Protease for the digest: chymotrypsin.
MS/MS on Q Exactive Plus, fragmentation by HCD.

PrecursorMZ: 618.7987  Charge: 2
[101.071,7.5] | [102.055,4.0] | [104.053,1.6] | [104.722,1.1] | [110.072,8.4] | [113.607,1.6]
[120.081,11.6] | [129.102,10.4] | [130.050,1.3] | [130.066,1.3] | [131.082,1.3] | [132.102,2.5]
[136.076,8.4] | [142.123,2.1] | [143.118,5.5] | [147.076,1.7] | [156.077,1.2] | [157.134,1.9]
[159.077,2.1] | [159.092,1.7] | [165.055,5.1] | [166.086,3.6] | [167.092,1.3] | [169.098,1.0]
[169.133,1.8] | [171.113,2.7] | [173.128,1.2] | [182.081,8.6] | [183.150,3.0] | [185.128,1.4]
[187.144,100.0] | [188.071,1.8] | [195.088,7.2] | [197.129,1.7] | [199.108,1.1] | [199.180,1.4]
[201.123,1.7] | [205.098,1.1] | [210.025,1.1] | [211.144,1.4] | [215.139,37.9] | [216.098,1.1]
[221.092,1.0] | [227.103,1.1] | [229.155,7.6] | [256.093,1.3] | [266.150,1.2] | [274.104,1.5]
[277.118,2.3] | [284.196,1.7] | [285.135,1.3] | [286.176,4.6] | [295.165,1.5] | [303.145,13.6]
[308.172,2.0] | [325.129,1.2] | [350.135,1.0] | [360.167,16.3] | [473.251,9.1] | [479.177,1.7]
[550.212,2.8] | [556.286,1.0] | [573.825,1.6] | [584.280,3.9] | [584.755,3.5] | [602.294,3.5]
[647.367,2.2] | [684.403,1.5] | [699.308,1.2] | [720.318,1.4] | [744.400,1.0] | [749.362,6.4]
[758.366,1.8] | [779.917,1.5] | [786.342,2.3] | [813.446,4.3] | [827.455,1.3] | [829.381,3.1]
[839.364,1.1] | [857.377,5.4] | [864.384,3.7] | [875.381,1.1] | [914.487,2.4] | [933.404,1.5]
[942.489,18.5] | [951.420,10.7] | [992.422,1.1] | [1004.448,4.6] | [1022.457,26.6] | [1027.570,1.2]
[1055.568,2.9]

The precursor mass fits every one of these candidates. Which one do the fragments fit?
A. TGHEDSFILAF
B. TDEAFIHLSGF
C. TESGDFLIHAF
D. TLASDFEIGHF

Answer: D, TLASDFEIGHF.

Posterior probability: 0.99
Fragment matches: 166.086 = y_1+ | 303.145 = y_2+ | 360.167 = y_3+ | 473.251 = y_4+ | 602.294 = y_5+ | 749.362 = y_6+ | 864.384 = y_7+ | 951.420 = y_8+ | 1022.457 = y_9+ | 215.139 = b_2+ | 286.176 = b_3+ | 285.135 = y_2-H2O+ | 584.280 = y_5-H2O+ | 933.404 = y_8-H2O+ | 1004.448 = y_9-H2O+ | 197.129 = b_2-H2O+ | 187.144 = a_2+ | 131.082 = int AS-CO | 143.118 = int IG-CO | 157.134 = int LA-CO | 159.077 = int AS | 167.092 = int GH-CO | 171.113 = int IG | 185.128 = int LA | 195.088 = int GH | 256.093 = int ASD-H2O | 274.104 = int ASD | 277.118 = int FE | 308.172 = int IGH | 350.135 = int SDF | 479.177 = int SDFE | 102.055 = imm(E) | 110.072 = imm(H) | 120.081 = imm(F)